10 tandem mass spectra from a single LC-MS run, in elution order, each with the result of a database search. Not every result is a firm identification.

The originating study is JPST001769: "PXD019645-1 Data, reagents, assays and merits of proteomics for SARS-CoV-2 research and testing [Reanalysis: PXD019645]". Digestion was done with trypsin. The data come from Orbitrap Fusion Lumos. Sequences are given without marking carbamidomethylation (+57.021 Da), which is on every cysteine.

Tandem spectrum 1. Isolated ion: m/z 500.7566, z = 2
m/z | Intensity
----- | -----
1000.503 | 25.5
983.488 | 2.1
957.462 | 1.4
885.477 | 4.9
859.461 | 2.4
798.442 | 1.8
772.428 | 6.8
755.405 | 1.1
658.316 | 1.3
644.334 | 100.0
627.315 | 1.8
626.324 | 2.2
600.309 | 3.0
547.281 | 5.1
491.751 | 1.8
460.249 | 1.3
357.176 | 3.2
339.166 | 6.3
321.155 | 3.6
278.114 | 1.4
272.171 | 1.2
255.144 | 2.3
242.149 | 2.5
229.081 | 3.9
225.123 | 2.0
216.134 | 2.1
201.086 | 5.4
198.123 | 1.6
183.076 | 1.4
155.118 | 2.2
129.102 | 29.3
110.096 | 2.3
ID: GIADPNQSAK (90%)
Bonds covered: 3 of 9
Precursor neutral mass: 999.499 Da
Identified fragments: 129.10 [y1-H2O]; 242.15 [b3]; 339.17 [b4-H2O]; 357.18 [b4]; 491.75 [p-H2O²⁺]; 547.28 [y5]; 626.32 [y6-H2O]; 627.32 [y6-NH3]; 644.33 [y6]; 1000.50 [p]

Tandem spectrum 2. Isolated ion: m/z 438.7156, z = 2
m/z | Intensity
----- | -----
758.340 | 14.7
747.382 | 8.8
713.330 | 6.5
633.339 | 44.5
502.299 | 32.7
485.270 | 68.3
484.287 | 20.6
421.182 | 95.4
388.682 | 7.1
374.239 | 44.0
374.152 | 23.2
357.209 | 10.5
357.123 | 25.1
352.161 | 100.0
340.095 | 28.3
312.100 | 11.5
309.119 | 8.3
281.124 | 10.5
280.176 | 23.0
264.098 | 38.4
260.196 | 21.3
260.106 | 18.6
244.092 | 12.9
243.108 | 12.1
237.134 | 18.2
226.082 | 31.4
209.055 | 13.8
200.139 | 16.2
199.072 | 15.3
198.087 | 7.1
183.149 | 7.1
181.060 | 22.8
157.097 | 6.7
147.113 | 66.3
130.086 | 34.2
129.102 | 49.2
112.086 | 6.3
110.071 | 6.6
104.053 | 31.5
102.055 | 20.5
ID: ENMQNIK (99%)
Bonds covered: 6 of 6
Precursor neutral mass: 875.417 Da
Identified fragments: 102.06 [a1]; 104.05 [immonium M]; 129.10 [y1-H2O]; 130.09 [y1-NH3]; 147.11 [y1]; 226.08 [b2-H2O]; 243.11 [int. QN]; 244.09 [b2]; 260.11 [int. MQ]; 260.20 [y2]; 357.12 [b3-H2O]; 357.21 [y3-NH3]; 374.15 [int. NMQ]; 374.24 [y3]; 484.29 [y4-H2O]; 485.27 [y4-NH3]; 502.30 [y4]; 633.34 [y5]; 747.38 [y6]

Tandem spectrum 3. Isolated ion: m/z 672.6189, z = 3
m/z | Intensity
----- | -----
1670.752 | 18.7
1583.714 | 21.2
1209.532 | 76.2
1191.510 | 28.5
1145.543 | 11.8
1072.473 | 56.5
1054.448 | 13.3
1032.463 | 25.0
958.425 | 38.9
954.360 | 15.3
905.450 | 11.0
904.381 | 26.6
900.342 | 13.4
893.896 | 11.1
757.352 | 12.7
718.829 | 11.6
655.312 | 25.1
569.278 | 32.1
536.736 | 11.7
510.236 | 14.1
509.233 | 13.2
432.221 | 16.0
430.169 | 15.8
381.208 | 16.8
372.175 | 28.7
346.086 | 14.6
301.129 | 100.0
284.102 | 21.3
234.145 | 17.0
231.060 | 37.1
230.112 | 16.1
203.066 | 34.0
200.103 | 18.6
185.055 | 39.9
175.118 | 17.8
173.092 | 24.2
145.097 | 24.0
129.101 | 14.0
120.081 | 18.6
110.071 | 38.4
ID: DDDSFNLHNSNSTHQER (99%)
Bonds covered: 11 of 16
Precursor neutral mass: 2014.835 Da
Identified fragments: 110.07 [immonium H]; 120.08 [immonium F]; 175.12 [y1]; 203.07 [a2]; 231.06 [b2]; 346.09 [b3]; 432.22 [y3]; 536.74 [y9²⁺]; 569.28 [y4]; 718.83 [y12²⁺]; 757.35 [y6]; 958.43 [y8]; 1054.45 [y9-H2O]; 1072.47 [y9]; 1191.51 [y10-H2O]; 1209.53 [y10]; 1583.71 [y13]; 1670.75 [y14]

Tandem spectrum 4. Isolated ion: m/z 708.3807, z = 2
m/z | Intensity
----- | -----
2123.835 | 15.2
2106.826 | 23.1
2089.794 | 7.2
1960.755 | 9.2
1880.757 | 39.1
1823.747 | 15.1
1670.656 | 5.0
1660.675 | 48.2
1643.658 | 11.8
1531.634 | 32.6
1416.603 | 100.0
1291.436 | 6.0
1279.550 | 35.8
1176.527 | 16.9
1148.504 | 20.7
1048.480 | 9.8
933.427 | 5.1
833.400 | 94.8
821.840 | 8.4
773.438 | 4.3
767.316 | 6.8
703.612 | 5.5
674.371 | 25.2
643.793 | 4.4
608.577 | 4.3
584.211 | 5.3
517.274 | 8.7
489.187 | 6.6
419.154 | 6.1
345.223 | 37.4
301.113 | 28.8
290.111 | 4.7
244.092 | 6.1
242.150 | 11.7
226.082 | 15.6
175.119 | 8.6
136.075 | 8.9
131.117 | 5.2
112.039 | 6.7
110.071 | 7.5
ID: IQNTWVPPPHAR (90%)
Bonds covered: 4 of 11
Precursor neutral mass: 1414.747 Da
Identified fragments: 110.07 [immonium H]; 175.12 [y1]; 242.15 [b2]; 674.37 [y6]; 773.44 [y7]

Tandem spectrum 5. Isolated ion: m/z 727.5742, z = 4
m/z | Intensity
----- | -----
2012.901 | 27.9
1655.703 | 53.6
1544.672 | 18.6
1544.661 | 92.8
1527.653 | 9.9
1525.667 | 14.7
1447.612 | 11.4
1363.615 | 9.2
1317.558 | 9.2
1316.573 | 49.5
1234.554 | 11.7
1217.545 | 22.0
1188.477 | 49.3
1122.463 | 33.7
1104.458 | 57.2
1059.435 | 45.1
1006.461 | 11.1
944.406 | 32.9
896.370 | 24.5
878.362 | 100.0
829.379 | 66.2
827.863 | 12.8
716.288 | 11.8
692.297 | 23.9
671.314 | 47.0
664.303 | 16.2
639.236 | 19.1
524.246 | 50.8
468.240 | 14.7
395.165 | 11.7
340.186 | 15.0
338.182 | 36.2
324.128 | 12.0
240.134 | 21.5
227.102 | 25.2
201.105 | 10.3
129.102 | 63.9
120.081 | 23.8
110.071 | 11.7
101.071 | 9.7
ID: EKEDAHADPEIQPMKEDDGTFGEYR (99%)
Bonds covered: 12 of 24
Precursor neutral mass: 2906.268 Da
Identified fragments: 101.07 [immonium Q]; 110.07 [immonium H]; 120.08 [immonium F]; 227.10 [int. PE]; 240.13 [b2-H2O]; 324.13 [int. DAH]; 338.18 [y2]; 340.19 [int. PEI]; 395.17 [int. DAHA]; 524.25 [y4]; 671.31 [y5]; 692.30 [b6-H2O]; 716.29 [int. PMKEDD]; 827.86 [y14-H2O²⁺]; 829.38 [y7]; 878.36 [b8-H2O]; 896.37 [b8]; 944.41 [y8]; 1006.46 [y17²⁺]; 1059.44 [y9]; 1104.46 [b10-H2O]; 1122.46 [b10]; 1188.48 [y10]; 1217.55 [b11-H2O]; 1316.57 [y11]; 1363.62 [b12]; 1447.61 [y12]; 1527.65 [y13-NH3]; 1544.67 [y13]; 1655.70 [y14-NH3]

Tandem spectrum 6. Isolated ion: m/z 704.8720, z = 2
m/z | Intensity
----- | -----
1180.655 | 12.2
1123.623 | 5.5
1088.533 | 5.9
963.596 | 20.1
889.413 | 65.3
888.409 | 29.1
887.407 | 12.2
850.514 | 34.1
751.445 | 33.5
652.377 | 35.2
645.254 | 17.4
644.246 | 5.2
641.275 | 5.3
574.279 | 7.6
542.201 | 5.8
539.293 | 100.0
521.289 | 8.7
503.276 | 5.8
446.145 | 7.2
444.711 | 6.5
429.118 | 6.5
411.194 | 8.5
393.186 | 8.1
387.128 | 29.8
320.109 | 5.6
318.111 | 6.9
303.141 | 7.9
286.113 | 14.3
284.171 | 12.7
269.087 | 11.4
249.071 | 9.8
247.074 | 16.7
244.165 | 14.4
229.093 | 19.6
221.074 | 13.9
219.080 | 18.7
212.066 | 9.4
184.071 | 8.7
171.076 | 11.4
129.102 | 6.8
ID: NNGCLVVLPGTHK (99%)
Bonds covered: 8 of 12
Precursor neutral mass: 1407.729 Da
Identified fragments: 129.10 [y1-H2O]; 212.07 [b2-NH3]; 229.09 [b2]; 269.09 [b3-NH3]; 284.17 [y2]; 286.11 [b3]; 393.19 [int. PGTH]; 429.12 [b4-NH3]; 446.15 [b4]; 539.29 [y5]; 542.20 [b5-NH3]; 641.28 [b6-NH3]; 652.38 [y6]; 751.45 [y7]; 850.51 [y8]; 963.60 [y9]; 1123.62 [y10]; 1180.66 [y11]

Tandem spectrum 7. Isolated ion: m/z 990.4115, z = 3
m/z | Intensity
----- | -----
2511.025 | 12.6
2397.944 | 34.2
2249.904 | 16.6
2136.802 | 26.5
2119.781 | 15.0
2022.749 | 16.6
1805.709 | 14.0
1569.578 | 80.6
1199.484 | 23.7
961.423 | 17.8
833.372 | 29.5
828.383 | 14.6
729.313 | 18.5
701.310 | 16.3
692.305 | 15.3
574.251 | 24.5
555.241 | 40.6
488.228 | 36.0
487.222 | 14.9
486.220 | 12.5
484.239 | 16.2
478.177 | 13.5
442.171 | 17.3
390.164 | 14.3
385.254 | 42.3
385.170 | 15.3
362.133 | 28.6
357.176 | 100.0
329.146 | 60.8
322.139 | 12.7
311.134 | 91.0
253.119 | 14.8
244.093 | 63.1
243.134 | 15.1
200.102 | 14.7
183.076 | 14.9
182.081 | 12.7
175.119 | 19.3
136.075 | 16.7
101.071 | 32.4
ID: EAQMIFLNCGHVCCCQQCCQPLR (90%)
Bonds covered: 10 of 22
Precursor neutral mass: 2968.213 Da
Identified fragments: 101.07 [immonium Q]; 175.12 [y1]; 183.08 [b2-H2O]; 200.10 [int. AQ]; 311.13 [b3-H2O]; 329.15 [b3]; 385.25 [y3]; 442.17 [b4-H2O]; 692.31 [b12-NH3²⁺]; 833.37 [y6]; 961.42 [y7]; 1569.58 [y11]; 1805.71 [y13]; 2022.75 [y15]; 2119.78 [y16-NH3]; 2136.80 [y16]; 2249.90 [y17]

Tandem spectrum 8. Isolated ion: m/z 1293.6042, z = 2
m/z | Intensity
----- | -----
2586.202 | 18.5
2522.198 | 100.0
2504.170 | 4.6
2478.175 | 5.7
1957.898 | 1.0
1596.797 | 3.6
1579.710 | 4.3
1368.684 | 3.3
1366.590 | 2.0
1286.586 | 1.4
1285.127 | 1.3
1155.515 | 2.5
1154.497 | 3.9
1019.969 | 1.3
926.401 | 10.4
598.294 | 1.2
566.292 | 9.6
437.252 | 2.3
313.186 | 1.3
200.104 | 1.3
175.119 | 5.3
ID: AAGLATMISTM[+15.9949]RPDIDNMDEYVR (70%); or AAGLATM[+15.9949]ISTMRPDIDNMDEYVR (20%)
The site of the modification is ambiguous.
Precursor neutral mass: 2585.194 Da
Identified fragments, taking the likeliest candidate: 175.12 [y1]; 200.10 [b3]; 313.19 [b4]; 437.25 [y3]; 566.29 [y4]; 598.29 [b7-H2O]; 926.40 [y7]; 1366.59 [y11]; 1368.68 [b14-CH4SO]; 1596.80 [b16-CH4SO]; 2586.20 [p]

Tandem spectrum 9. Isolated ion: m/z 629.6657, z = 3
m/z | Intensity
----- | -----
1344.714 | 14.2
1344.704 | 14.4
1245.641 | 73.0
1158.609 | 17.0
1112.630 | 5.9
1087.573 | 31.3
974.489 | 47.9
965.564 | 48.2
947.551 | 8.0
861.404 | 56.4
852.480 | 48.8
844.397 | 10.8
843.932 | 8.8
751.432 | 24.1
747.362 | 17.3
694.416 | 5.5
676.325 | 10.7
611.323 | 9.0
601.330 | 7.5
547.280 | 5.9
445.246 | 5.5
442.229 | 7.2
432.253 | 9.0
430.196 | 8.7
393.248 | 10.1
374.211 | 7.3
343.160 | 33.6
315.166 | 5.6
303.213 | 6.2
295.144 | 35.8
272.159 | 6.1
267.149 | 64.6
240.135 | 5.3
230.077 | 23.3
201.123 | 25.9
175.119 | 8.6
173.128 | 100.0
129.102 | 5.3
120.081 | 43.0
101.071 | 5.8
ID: TVNDIVSALLNAEDEKR (99%)
Bonds covered: 15 of 16
Precursor neutral mass: 1885.975 Da
Identified fragments: 173.13 [a2]; 175.12 [y1]; 201.12 [b2]; 230.08 [int. ND]; 272.16 [int. SAL]; 303.21 [y2]; 315.17 [b3]; 343.16 [int. NDI]; 430.20 [b4]; 432.25 [y3]; 442.23 [int. VNDI]; 547.28 [y4]; 676.33 [y5]; 747.36 [y6]; 843.93 [y15²⁺]; 861.40 [y7]; 974.49 [y8]; 1087.57 [y9]; 1158.61 [y10]; 1245.64 [y11]; 1344.71 [y12]

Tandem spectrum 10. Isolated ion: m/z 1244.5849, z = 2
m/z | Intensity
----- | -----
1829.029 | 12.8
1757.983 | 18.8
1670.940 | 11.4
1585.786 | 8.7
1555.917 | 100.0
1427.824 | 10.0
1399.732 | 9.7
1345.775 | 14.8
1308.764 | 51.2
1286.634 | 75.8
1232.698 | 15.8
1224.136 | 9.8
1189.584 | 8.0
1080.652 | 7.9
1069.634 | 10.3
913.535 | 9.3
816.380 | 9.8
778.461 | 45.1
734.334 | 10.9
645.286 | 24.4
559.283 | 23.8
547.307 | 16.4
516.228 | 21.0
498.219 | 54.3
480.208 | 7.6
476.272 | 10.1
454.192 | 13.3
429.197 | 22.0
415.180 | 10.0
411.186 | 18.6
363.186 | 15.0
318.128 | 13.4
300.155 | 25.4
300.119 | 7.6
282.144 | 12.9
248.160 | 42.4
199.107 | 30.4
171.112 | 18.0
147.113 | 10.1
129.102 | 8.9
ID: MPWSQLCGELPPLYGAEPEASR (90%)
Bonds covered: 7 of 21
Precursor neutral mass: 2487.155 Da
Identified fragments: 415.18 [b3]; 559.28 [y5]; 816.38 [y8]; 1189.58 [y11]; 1286.63 [y12]; 1399.73 [y13]; 1585.79 [y15]